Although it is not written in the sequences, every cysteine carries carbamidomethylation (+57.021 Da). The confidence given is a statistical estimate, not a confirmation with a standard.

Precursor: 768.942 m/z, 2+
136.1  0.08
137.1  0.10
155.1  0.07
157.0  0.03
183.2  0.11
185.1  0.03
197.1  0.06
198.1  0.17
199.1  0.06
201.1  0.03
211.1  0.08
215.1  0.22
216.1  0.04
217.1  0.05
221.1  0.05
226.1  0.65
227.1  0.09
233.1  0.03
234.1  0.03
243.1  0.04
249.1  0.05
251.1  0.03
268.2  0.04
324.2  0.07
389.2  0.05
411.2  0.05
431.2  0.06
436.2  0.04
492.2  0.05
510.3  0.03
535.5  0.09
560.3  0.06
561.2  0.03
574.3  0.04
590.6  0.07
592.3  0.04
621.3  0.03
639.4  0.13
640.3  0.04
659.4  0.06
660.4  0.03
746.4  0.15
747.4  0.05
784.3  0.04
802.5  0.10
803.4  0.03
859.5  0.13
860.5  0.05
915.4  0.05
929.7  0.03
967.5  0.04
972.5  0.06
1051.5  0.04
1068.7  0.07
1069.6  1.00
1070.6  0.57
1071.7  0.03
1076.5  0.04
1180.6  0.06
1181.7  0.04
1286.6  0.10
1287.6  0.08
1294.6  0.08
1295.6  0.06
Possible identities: {"ELPQPLLSVEYLK[Label:13C(6)15N(2)]": 0.99}
Elemental formula: C66[13C]6H117N13[15N]2O21; Explained intensity: 52%; Measured neutral mass: 1535.869 Da
Annotated peaks: imm. Y (136.1), y1-H2O (137.1), y1 (155.1), a2 (215.1), b2 (243.1), y2-NH3 (251.1), y2 (268.2), y3 (431.2), y9^2+ (535.5), y4 (560.3), y4 isotope (561.2), y5 (659.4), y6 (746.4), y6 isotope (747.4), y7 (859.5), y8 (972.5), y9-H2O (1051.5), y9 (1069.6), y9 isotope (1070.6), y10-NH3 (1180.6), y10-NH3 isotope (1181.7), y11 (1294.6), y11 isotope (1295.6)

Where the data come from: Source species: Homo sapiens. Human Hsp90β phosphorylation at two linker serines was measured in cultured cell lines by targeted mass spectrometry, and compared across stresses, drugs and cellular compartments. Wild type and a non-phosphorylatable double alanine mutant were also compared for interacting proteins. Source instrument: Orbitrap Fusion. Fragment masses are of low resolution, good to about 0.5 m/z.